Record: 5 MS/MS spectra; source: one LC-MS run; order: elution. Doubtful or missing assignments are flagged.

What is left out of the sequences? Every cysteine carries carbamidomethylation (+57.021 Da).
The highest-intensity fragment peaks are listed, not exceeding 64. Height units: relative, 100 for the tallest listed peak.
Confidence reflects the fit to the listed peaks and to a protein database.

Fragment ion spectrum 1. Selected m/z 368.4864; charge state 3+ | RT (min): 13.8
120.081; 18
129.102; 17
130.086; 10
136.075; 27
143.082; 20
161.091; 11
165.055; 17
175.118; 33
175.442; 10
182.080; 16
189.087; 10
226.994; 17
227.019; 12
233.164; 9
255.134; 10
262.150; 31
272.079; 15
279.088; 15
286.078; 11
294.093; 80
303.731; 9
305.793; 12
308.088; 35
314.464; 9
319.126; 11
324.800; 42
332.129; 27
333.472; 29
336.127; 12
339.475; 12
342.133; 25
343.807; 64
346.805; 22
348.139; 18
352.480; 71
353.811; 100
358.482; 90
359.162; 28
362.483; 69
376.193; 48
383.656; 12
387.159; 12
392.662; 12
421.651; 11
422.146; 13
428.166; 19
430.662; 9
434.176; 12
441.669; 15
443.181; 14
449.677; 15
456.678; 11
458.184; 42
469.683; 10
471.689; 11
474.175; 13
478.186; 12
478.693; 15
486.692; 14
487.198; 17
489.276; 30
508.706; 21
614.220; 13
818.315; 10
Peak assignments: 362.483: precursor-H2O³⁺; 376.193: y3; 458.184: y7²⁺; 175.118: y1; 262.150: y2; 489.276: y4; 359.162: y3-NH3; 508.706: y8²⁺; 449.677: y7-NH3²⁺; 383.656: y6-H2O²⁺; 339.475: y8³⁺; 305.793: y7³⁺; 392.662: y6²⁺; 161.091: a2; 189.087: b2
ID: STMQELNSR + a calcium ion in place of two protons (+37.947 Da) (site open) (90%)

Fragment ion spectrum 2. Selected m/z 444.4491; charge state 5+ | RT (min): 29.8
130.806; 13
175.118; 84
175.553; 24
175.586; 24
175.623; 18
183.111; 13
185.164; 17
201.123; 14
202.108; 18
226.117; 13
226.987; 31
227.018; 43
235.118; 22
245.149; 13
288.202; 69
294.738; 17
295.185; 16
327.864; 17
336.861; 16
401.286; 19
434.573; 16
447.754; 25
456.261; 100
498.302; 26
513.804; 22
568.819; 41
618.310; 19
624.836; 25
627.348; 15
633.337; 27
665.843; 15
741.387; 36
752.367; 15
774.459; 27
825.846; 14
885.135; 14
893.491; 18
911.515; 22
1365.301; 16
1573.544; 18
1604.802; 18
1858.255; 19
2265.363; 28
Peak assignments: 456.261: b8²⁺; 175.118: y1; 288.202: y2; 568.819: b10²⁺; 741.387: y6; 633.337: b11²⁺; 498.302: y4; 447.754: b8-NH3²⁺; 235.118: b2; 911.515: b8; 401.286: y3; 336.861: b9³⁺; 627.348: y5; 226.117: int. PQ
ID: HPIKHQGLPQEVLNEN[Ammonia-loss]LLR (75%)

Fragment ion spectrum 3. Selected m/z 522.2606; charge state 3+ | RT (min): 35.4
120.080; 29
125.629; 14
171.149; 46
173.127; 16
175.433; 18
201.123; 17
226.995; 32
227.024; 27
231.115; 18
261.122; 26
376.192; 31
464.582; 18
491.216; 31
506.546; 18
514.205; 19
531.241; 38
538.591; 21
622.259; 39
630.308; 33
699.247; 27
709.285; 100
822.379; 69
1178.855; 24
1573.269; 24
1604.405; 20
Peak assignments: 709.285: y6; 822.379: y7; 622.259: y5; 531.241: b5; 630.308: b6; 491.216: y4; 376.192: y3; 514.205: b5-NH3; 201.123: b2; 173.127: a2
ID: VTDTNVILSMDNSR (99%)

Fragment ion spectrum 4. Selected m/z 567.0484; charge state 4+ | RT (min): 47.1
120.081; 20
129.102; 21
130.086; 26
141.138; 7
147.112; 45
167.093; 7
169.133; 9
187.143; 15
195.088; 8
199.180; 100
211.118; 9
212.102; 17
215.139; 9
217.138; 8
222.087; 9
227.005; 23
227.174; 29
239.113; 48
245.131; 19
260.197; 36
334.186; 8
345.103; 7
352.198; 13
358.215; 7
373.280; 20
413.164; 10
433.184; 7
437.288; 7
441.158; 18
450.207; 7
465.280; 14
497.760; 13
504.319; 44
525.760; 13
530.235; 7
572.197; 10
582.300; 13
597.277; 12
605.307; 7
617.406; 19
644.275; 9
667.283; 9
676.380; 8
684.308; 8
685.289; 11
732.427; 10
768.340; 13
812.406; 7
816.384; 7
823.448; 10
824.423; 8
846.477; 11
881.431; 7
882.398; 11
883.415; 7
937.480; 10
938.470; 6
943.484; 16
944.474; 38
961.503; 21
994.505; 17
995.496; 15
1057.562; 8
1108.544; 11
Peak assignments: 199.180: a2; 239.113: int. TH; 147.112: y1; 504.319: y4; 944.474: y8-NH3; 260.197: y2; 227.174: b2; 130.086: y1-NH3; 961.503: y8; 129.102: y1-H2O; 373.280: y3; 120.081: imm F; 617.406: y5; 245.131: int. IM; 212.102: int. PN; 994.505: b9; 943.484: y8-H2O; 187.143: y3²⁺; 465.280: b4; 497.760: b9²⁺; 352.198: int. ITH; 846.477: y7; 1108.544: b10; 823.448: b7; 732.427: y6; 937.480: b8; 644.275: int. PNFNGN; 211.118: int. TH-CO; 215.139: int. IT; 334.186: int. ITH-H2O; 676.380: b6; 217.138: int. IM-CO; 1057.562: y9-NH3; 450.207: int. THPN; 358.215: int. IML; 530.235: int. PNFNG; 881.431: b16²⁺; 816.384: b15-NH3²⁺; 437.288: a4; 345.103: int. DND; 433.184: int. NFNG
ID: IITHPNFNGNT[Dehydrated]LDNDIMLIK (60%); IITHPNFNGNTLD[Dehydrated]NDIMLIK (25%)
These differ only in where the modification sits.

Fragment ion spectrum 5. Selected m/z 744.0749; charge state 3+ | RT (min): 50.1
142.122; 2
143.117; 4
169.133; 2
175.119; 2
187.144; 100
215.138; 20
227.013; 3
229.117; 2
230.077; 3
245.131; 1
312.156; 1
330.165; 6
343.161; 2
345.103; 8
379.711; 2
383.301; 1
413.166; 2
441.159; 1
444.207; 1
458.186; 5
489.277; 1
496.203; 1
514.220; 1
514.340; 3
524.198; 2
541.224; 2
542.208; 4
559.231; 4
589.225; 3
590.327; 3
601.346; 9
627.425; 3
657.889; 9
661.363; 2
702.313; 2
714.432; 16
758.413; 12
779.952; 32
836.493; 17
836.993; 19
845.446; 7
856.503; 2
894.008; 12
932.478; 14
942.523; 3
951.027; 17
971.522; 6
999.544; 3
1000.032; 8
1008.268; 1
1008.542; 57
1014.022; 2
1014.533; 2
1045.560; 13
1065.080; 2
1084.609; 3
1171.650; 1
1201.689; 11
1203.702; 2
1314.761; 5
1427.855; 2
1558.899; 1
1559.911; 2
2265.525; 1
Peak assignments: 714.432: y13²⁺; 1201.689: y11; 601.346: y11²⁺; 657.889: y12²⁺; 1314.761: y12; 590.327: b5; 1427.855: y13
ID: MMKAKPDIISGEALIELLEK picked at isotope +1 (25%)

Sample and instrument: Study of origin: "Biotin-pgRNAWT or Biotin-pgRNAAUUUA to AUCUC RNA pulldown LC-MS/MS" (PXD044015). The sample was prepared from Homo sapiens. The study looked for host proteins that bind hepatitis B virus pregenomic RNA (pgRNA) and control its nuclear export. Digested with trypsin. Data were collected with HCD fragmentation on Orbitrap Exploris 480.